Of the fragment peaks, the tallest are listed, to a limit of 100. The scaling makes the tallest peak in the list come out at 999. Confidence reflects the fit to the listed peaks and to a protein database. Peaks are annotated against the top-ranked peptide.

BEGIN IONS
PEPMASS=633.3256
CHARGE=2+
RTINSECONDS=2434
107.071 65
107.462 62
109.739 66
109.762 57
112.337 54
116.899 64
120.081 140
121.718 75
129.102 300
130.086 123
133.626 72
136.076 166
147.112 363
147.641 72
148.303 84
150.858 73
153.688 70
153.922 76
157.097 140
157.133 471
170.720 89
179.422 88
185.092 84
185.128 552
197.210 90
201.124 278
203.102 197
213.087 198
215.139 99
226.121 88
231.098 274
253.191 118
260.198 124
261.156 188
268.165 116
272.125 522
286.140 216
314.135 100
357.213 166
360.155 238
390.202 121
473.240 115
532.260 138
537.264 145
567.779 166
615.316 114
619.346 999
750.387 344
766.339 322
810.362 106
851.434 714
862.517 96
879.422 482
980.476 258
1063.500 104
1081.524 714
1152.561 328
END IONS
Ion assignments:
- 147.112: y1
- 260.198: y2
- 619.346: y5
- 750.387: y6
- 851.434: y7
- 980.476: y8
- 1081.524: y9
- 1152.561: y10
- 185.128: b2
- 129.102: y1-H2O
- 130.086: y1-NH3
- 532.260: y9-H2O 2+
- 567.779: y10-H2O 2+
- 268.165: b3-H2O
- 157.133: a2
- 185.092: int(PD-CO)
- 203.102: int(TE-CO)
- 213.087: int(PD)
- 231.098: int(TE)
- 360.155: int(PDF)
- 473.240: int(PDFI)
- 120.081: imm. F
Suggested sequence: IATETMPDFIK
Match probability: 0.99
Modifications: none | Formula: C57H92N12O18S | Calculated mass: 1264.6373 Da | Error: -0.5 ppm | Share of listed intensity explained: 60% | Backbone bonds with an ion: 8 of 10 | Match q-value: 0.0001
Probable co-eluting peptide: VGDILNDFENK, charge 2, m/z 632.31; its peaks: b2 157.097, y2 261.156, b3 272.125, y3 390.202, y4 537.264, y6 766.339, y7 879.422

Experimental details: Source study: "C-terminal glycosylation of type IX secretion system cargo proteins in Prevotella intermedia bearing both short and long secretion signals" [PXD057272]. The sample was obtained from Prevotella intermedia ATCC 25611 = DSM 20706. Recorded for this sample: strain: ATCC 25611; medium: brain-heart infusion and tryptic soy broth with hemin, vitamin K and cysteine; time: 24 h growth. Proteolysis: trypsin. The spectra were recorded on Orbitrap Fusion Lumos.